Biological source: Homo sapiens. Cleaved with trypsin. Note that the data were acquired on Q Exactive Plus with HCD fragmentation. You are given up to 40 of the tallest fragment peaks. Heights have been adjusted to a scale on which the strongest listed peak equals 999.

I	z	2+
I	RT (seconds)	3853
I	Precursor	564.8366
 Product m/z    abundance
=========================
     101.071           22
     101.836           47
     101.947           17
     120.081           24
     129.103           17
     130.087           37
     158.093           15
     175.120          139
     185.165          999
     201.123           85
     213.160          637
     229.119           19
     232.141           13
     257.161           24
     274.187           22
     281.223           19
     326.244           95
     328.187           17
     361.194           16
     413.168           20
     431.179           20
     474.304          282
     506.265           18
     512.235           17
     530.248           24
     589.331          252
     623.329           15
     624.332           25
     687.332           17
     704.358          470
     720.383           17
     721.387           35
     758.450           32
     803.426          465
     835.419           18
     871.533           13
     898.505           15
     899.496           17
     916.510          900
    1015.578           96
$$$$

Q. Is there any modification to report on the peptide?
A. The answer is no.

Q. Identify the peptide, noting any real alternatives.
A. IVLVDDSIVR
P(correct): 99%

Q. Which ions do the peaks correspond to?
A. 185.165 -> a_2, 916.510 -> y_8, 213.160 -> b_2, 704.358 -> y_6, 803.426 -> y_7, 474.304 -> y_4, 589.331 -> y_5, 175.120 -> y_1, 1015.578 -> y_9, 326.244 -> b_3, 201.123 -> int SI, 257.161 -> y_2-NH3, 274.187 -> y_2, 431.179 -> int DDSI, 687.332 -> y_6-NH3, 328.187 -> int LVD, 898.505 -> y_8-H2O, 158.093 -> y_1-NH3

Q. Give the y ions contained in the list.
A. y1, y2, y4, y5, y6, y7, y8 and y9.